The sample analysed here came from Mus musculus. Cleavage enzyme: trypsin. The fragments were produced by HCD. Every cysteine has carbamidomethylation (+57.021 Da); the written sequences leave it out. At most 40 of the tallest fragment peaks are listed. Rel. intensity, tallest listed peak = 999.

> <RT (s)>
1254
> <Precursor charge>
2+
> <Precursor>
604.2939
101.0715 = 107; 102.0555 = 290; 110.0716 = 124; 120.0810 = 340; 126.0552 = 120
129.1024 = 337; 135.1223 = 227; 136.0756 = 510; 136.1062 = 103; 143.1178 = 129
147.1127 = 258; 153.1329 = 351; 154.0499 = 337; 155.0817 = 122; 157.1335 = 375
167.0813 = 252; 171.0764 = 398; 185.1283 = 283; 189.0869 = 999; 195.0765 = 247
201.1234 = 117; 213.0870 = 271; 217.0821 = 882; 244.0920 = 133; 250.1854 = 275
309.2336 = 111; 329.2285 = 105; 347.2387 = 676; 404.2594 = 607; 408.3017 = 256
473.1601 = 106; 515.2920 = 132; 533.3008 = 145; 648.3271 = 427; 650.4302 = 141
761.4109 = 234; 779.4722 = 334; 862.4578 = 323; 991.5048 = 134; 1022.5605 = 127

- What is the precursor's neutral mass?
  Result 1206.573 Da; calc: (m/z − 1.00728) × 2.

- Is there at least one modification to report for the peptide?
  Yes, namely a heavy SILAC label on K11.

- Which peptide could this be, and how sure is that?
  {"SEETLDEGPPK[+6.0201]": "almost certain"}

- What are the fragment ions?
  102.06 is imm. E, 135.12 is y(1)-H2O, 136.11 is y(1)-NH3, 153.13 is y(1), 155.08 is int GP, 189.09 is a(2), 217.08 is b(2), 250.19 is y(2), 329.23 is y(3)-H2O, 347.24 is y(3), 404.26 is y(4), 515.29 is y(5)-H2O, 533.30 is y(5), 648.33 is y(6), 761.41 is y(7), 862.46 is y(8), 991.50 is y(9)

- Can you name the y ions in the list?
  y1, y2, y3, y4, y5, y6, y7, y8 and y9.

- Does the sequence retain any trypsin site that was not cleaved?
  None.